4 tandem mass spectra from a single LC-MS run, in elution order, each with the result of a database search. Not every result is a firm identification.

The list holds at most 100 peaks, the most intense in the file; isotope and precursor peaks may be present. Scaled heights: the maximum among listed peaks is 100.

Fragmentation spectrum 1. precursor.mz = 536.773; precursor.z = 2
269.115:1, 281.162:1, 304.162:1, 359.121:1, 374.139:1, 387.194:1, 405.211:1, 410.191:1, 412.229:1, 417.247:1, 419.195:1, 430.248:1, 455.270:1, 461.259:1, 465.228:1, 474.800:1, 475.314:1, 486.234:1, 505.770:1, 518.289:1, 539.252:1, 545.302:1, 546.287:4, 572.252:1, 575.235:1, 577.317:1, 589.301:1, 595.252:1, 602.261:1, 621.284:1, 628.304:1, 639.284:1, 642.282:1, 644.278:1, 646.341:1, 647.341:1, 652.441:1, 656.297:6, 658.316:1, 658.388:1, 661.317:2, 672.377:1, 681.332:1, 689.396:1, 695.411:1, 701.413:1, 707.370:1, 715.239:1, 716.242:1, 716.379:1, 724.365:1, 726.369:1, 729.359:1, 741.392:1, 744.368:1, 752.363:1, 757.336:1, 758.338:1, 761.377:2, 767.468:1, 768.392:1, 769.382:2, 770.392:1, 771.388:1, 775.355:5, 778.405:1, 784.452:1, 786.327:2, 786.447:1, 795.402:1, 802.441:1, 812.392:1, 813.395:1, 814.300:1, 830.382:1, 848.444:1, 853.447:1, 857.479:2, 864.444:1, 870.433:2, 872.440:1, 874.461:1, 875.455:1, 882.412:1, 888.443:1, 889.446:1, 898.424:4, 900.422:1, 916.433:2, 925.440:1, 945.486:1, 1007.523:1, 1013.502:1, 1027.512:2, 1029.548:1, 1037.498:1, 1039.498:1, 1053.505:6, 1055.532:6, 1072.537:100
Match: (fo)-RINDEIER - 85%
Peak labels: 281.16 [b2-NH3] | 304.16 [y2] | 412.23 [b3] | 417.25 [y3] | 546.29 [y4] | 628.30 [a5] | 656.30 [b5] | 661.32 [y5] | 741.39 [a6] | 752.36 [b6-NH3] | 757.34 [y6-H2O] | 758.34 [y6-NH3] | 769.38 [b6] | 770.39 [b6+i] | 775.36 [y6] | 870.43 [y7-H2O] | 888.44 [y7] | 889.45 [y7+i] | 898.42 [b7] | 1072.54 [parent]

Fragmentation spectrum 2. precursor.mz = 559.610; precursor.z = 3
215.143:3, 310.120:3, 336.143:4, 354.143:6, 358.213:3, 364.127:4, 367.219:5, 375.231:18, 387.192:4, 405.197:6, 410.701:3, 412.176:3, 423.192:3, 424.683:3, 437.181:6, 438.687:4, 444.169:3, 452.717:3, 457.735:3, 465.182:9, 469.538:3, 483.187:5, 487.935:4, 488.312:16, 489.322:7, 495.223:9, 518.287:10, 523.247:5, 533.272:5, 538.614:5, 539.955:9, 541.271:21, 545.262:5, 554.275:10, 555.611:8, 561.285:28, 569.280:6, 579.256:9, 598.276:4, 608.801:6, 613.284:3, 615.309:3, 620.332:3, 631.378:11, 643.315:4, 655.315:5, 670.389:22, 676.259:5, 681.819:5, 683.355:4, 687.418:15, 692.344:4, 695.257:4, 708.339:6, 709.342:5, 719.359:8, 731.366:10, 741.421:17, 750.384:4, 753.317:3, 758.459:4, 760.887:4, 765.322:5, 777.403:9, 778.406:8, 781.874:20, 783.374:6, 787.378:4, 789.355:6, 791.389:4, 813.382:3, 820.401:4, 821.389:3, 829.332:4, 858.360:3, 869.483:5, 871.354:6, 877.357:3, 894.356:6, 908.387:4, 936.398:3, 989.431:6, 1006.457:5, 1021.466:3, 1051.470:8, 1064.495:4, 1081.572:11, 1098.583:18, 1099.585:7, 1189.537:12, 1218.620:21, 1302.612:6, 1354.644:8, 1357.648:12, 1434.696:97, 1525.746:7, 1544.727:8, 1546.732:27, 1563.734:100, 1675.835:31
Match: none found

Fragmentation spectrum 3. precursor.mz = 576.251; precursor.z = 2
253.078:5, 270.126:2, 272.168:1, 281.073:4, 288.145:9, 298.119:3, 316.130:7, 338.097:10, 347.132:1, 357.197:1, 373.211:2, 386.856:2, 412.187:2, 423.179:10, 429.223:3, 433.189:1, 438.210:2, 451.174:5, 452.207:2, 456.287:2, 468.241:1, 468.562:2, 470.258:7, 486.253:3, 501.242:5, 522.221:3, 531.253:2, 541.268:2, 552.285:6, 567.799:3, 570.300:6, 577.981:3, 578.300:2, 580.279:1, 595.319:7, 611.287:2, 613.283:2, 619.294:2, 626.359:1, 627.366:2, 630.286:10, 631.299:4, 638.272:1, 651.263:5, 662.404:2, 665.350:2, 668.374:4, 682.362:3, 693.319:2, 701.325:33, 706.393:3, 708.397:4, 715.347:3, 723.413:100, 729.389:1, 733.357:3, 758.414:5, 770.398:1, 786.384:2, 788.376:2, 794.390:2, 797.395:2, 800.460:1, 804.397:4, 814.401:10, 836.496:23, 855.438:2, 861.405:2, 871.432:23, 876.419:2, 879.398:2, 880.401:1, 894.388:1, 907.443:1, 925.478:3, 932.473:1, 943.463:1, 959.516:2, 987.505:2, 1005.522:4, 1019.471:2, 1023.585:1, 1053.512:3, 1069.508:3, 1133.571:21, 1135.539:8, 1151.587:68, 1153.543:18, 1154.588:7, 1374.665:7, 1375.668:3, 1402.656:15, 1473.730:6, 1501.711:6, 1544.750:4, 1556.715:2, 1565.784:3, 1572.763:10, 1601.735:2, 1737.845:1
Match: C(pyrocam)HGIAEYYR - 55%
Peak labels: 253.08 [a2] | 281.07 [b2] | 338.10 [b3] | 423.18 [a4] | 451.17 [b4] | 501.24 [y3] | 522.22 [b5] | 630.29 [y4] | 651.26 [b6] | 701.33 [y5] | 797.40 [y6-NH3] | 814.40 [y6] | 871.43 [y7]

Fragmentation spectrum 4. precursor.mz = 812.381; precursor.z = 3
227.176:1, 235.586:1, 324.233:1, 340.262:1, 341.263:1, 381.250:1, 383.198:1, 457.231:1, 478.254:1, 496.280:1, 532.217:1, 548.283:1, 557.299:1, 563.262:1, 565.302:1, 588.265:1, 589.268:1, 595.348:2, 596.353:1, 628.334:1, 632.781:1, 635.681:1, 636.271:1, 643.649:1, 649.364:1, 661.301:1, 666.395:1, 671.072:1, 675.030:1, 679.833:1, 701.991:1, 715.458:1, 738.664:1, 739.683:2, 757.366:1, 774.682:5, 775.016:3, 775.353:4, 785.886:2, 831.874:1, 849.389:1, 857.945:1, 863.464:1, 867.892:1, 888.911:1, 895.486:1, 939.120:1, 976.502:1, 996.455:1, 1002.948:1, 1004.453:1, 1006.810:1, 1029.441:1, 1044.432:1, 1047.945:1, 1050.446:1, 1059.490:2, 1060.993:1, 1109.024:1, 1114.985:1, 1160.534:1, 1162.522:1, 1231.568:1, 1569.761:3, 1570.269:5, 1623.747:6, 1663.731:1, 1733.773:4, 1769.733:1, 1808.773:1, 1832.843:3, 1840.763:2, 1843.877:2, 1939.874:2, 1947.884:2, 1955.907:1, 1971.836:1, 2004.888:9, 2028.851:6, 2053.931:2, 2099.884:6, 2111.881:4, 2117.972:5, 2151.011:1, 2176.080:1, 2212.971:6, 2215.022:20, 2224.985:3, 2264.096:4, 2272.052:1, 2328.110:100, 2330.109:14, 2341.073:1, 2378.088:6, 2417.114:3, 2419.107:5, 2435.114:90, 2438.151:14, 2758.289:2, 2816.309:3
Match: LPIGDVATQYFADRDM(diox)FC(cam)AGR - 35%; alternatively MAGKTSDSSIKWQLC(cam)YDMSAR - 15%
The fragments do not clearly separate these candidates.
Peak labels (first sequence): 324.23 [b3] | 381.25 [b4] | 496.28 [b5] | 595.35 [b6] | 596.35 [b6+i] | 666.40 [b7] | 774.68 [y20^3] | 775.02 [y20^3+i] | 775.35 [y20^3+2i] | 895.49 [b9] | 1044.43 [y8] | 1047.95 [y18-NH3^2] | 1769.73 [y14] | 1840.76 [y15] | 1939.87 [y16] | 1955.91 [b17-NH3] | 2111.88 [y18] | 2224.99 [y19] | 2435.11 [parent]

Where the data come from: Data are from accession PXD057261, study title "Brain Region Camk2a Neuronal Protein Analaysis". Organism of origin: Mus musculus. Experimental condition: extract: BONCAT-labelled protein enrichment (DBCO beads). Digest: trypsin. The instrument in this experiment was timsTOF Pro.